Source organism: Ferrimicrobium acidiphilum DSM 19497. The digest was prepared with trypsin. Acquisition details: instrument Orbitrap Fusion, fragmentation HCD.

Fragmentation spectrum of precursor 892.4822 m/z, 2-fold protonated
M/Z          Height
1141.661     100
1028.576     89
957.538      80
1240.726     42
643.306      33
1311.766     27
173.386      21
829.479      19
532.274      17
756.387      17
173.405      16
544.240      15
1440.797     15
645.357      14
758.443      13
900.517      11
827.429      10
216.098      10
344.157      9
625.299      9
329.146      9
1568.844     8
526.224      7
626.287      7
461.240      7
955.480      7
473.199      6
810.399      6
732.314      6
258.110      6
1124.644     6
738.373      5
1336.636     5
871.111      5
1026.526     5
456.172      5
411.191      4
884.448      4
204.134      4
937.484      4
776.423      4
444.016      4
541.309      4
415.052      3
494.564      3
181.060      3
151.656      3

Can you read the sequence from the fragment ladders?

For the precursor at m/z 892.4822 in charge state 2+, the neutral mass is 1782.950 Da.

Here is the y series, read from the C-terminus and starting from water plus a proton (19.018):
y2 204.134: +185.116 = maybe G + K; order not shown
y4 461.240: +257.106 = maybe A + W, or E + Q; order not shown
y5 532.274: +71.034 = A
y6 645.357: +113.083 = L/I
y7 758.443: +113.086 = L/I
y8 829.479: +71.036 = A
y9 900.517: +71.038 = A
y10 957.538: +57.021 = G
y11 1028.576: +71.038 = A
y12 1141.661: +113.085 = L/I
y13 1240.726: +99.065 = V
y14 1311.766: +71.040 = A
y15 1440.797: +129.031 = E
From the last y ion to the whole peptide (MH+): 343.16 = a gap of unknown composition

Here is the b series, read from the N-terminus and starting from a proton (1.007):
b2 216.098: +215.091 = maybe N + T, or Q + S; order not shown
b3 344.157: +128.059 = Q
b4 473.199: +129.042 = E
b5 544.240: +71.041 = A
b6 643.306: +99.066 = V
b7 756.387: +113.081 = L/I
b8 827.429: +71.042 = A
b9 884.448: +57.019 = G
b10 955.480: +71.032 = A
b11 1026.526: +71.046 = A

These singly charged ions give only part of the sequence: (215.091 Da)QEAVLAGAALLA(257.106 Da)(185.116 Da). Each L may be isoleucine.

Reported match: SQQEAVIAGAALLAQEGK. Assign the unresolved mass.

215.091: SQ, 215.091 by calculation
257.106: QE, 257.101 by calculation
185.116: GK, 185.116 by calculation
The peptide's calculated mass is 1782.948 Da.

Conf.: 0.99
What each peak is: y2 (204.13) | b2 (216.10) | int QE (258.11) | int QEA (329.15) | b3 (344.16) | b4-17 (456.17) | y4 (461.24) | b4 (473.20) | b5-18 (526.22) | y5 (532.27) | b5 (544.24) | b6-18 (625.30) | b6 (643.31) | y6 (645.36) | b7-18 (738.37) | b7 (756.39) | y7 (758.44) | y16-17^2+ (776.42) | b8-17 (810.40) | b8 (827.43) | y8 (829.48) | b9 (884.45) | y9 (900.52) | b10-18 (937.48) | b10 (955.48) | y10 (957.54) | b11 (1026.53) | y11 (1028.58) | y12-17 (1124.64) | y12 (1141.66) | y13 (1240.73) | y14 (1311.77) | y15 (1440.80)